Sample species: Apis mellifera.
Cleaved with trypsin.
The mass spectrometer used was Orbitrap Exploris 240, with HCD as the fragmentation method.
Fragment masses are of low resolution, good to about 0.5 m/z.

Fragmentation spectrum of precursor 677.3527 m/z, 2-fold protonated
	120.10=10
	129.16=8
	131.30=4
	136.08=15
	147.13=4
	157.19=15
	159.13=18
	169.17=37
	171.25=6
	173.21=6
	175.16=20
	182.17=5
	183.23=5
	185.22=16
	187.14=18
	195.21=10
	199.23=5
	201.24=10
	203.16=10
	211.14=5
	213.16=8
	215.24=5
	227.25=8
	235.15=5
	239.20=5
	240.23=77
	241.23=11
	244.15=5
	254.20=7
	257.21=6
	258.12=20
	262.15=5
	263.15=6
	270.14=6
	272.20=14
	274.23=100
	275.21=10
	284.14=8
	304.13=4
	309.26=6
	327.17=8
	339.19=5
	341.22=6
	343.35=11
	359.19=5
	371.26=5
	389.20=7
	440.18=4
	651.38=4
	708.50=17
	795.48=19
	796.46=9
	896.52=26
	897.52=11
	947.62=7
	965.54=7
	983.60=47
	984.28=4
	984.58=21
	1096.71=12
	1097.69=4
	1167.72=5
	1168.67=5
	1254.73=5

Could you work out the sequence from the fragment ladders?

Converting the precursor at m/z 677.3527 (2+) to neutral mass gives 1352.691 Da.

Reading the y ions from the C-terminus, with water plus a proton (19.018) as the start:
y1 175.16: +156.14 = R
y2 274.23: +99.07 = V
y3 389.20: +114.97 = D
y5 651.38: +262.18 = a gap that may be D + F, or D + M(+15.99), or M + M, or V + Y (this step gives no order)
y6 708.50: +57.12 = G
y7 795.48: +86.98 = S
y8 896.52: +101.04 = T
y9 983.60: +87.08 = S
y10 1096.71: +113.11 = L/I
y11 1167.72: +71.01 = A
y12 1254.73: +87.01 = S
MH+ minus the last y ion: 98.97 = V

b ions in order from the N-terminus, measured from a proton (1.007):
b 187.14: +186.13 = a gap that may be W, or A + D, or E + G, or S + V (this step gives no order)
b 258.12: +70.98 = A

These singly charged ions give only part of the sequence: VSALSTSG[262.18 Da]DVR. Read L as L or I.

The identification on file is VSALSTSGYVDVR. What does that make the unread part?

Gap 262.18 -> YV (262.132)
The whole peptide comes to 1352.694 Da, against 1352.691 measured.

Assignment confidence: near certain
Fragment ions: 136.08 is imm(Y), 157.19 is y1-18, 159.13 is a2, 169.17 is b2-18, 175.16 is y1, 187.14 is b2, 240.23 is b3-18, 257.21 is y2-17, 258.12 is b3, 274.23 is y2, 343.35 is a4, 389.20 is y3, 651.38 is y5, 708.50 is y6, 795.48 is y7, 796.46 is y7 M+1, 896.52 is y8, 897.52 is y8 M+1, 947.62 is b10-18, 983.60 is y9, 1096.71 is y10, 1097.69 is y10 M+1, 1167.72 is y11, 1168.67 is y11 M+1, 1254.73 is y12